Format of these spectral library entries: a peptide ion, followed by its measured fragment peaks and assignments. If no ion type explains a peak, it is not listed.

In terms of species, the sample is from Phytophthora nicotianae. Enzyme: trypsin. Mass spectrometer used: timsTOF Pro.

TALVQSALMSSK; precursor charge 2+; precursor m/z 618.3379
286.177	110	b3
321.178	44	y3
341.218	35	int(LVQ)
357.252	32	a4
385.247	81	b4
417.219	43	y8-H2O 2+
426.220	53	y8 2+
434.210	19	y4-H2O
452.220	78	y4
475.757	23	y9 2+
513.304	40	b5
565.303	97	y5
582.329	11	b6-H2O
600.340	39	b6
636.341	165	y6
671.383	14	b7
705.360	38	y7-H2O
723.374	594	y7
833.422	75	y8-H2O
834.408	277	y8-NH3
851.432	999	y8
932.481	40	y9-H2O
950.501	686	y9
1046.570	17	y10-NH3
1063.587	371	y10
1134.618	18	y11
1235.673	85	prec
Confidence in the match: 0.99

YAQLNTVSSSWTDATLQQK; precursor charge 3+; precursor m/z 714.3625
385.218	86	y3-H2O
403.230	90	y3
457.244	72	int(QLNT)
617.361	145	y5
674.323	86	b6-NH3
688.403	439	y6
691.347	234	b6
776.383	103	y14 2+
785.422	102	y7-H2O
790.416	310	b7
803.427	949	y7
877.447	110	b8
886.452	67	y8-H2O
904.480	999	y8
946.456	86	b9-H2O
1090.552	413	y9
1237.583	106	b11
1351.650	193	y12
1761.891	89	y16-NH3
1762.894	142	y16-NH3 iso1
Confidence in the match: 0.99

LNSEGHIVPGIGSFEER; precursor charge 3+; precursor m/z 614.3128
304.162	24	y2
433.210	28	y3
487.242	33	y9-H2O 2+
580.276	106	y4
608.309	53	prec-H2O 3+
638.296	76	b6
667.306	162	y5
706.319	52	y6-H2O
724.328	647	y6
733.366	13	b7-H2O
734.351	35	b7-NH3
751.377	200	b7
763.894	30	y14 2+
833.420	109	b8-NH3
837.414	75	y7
850.445	560	b8
855.416	19	y16-H2O 2+
894.436	165	y8
947.487	17	b9
986.505	17	b10-H2O
987.488	21	b10-NH3
991.489	999	y9
1004.520	361	b10
1072.551	22	y10-H2O
1090.570	65	y10
1117.603	138	b11
1174.635	14	b12
1243.646	42	b13-H2O
1261.668	47	b13
1397.715	28	y13
1595.803	27	y15-H2O
1613.796	500	y15
1727.840	323	y16
1840.916	283	prec
Confidence in the match: 0.99

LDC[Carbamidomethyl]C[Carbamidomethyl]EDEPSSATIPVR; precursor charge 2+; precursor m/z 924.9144
371.245	700	y3
389.152	99	b3
484.321	134	y4
585.367	151	y5
656.405	153	y6
678.222	220	b5
725.424	68	y7-H2O
810.856	142	y14 2+
830.477	83	y8
922.295	542	b7
927.534	999	y9
1056.565	120	y10
1106.390	120	b9
1171.601	247	y11
1193.413	69	b10
1478.579	237	b13
Confidence in the match: 0.99